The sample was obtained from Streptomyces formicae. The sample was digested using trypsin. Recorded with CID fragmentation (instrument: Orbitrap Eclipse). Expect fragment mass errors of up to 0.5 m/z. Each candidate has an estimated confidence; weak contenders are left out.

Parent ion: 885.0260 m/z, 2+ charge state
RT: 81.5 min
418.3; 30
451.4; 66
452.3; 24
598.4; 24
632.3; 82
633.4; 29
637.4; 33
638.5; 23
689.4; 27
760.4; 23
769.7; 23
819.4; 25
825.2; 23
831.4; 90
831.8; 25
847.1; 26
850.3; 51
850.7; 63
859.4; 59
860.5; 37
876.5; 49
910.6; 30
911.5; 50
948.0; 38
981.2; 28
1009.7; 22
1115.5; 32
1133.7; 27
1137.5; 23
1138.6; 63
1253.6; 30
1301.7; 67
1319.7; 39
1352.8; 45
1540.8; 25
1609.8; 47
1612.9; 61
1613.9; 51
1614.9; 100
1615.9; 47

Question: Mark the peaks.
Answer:
632.3,b3+
1301.7,b9-NH3+
451.4,y1+
859.4,b5+
860.5,b5+ iso1
637.4,y3+
1115.5,b7-NH3+
418.3,b1+
910.6,y5+
633.4,b3+ iso1
452.3,y1+ iso1
1137.5,y7+
760.4,b4+
1009.7,y6+

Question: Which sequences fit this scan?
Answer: (tmtpro)-LVDQVSWSVK(tmtpro) (confidence 99%)

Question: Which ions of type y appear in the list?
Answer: y1, y3, y5, y6 and y7.

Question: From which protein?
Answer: Putative CONSERVED ATP-BINDING PROTEIN ABC TRANSPORTER (KY5_1701c, A0A291Q4U2), residues 25 to 34.

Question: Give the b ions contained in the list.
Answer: b1, b3, b4 and b5.

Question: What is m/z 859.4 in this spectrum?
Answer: Identity of m/z 859.4: b5+ - the first 5 residues (LVDQV), charge 1+.